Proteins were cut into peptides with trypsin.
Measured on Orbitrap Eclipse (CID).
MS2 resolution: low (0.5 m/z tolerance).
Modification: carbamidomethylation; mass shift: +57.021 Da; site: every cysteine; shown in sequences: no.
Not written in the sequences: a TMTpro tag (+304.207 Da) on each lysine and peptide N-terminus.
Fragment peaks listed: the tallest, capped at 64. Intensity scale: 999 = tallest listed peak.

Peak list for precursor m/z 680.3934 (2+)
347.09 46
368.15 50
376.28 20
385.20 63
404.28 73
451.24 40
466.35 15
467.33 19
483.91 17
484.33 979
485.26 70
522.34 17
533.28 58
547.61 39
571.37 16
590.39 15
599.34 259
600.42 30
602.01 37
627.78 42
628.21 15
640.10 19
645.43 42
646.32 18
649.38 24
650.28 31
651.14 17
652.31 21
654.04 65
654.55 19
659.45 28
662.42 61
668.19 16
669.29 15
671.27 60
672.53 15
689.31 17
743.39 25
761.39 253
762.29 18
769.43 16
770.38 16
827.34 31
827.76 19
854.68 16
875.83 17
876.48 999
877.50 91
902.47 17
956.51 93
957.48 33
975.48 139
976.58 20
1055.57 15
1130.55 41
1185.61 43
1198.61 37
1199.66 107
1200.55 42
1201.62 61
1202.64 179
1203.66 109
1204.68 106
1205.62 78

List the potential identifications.
VELDDVPLR
Chance of being right: 99%

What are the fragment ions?
368.15: y3-17, 376.28: a1, 385.20: y3, 404.28: b1, 484.33: y4, 485.26: y4 isotope, 533.28: b2, 599.34: y5, 600.42: y5 isotope, 743.39: b4-18, 761.39: b4, 762.29: b4 isotope, 827.34: y7, 876.48: b5, 877.50: b5 isotope, 956.51: y8, 975.48: b6, 976.58: b6 isotope, 1185.61: b8

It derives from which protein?
Phosphoribosylformylglycinamidine synthase subunit PurL (purL, A0A291QBA2), residues 301 to 309.

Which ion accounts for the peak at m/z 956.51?
The peak at m/z 956.51 is the ion y8, which here means the last 8 residues (ELDDVPLR), charge 1+.

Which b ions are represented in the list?
b1, b2, b4, b5, b6 and b8.

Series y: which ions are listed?
y3, y4, y5, y7 and y8.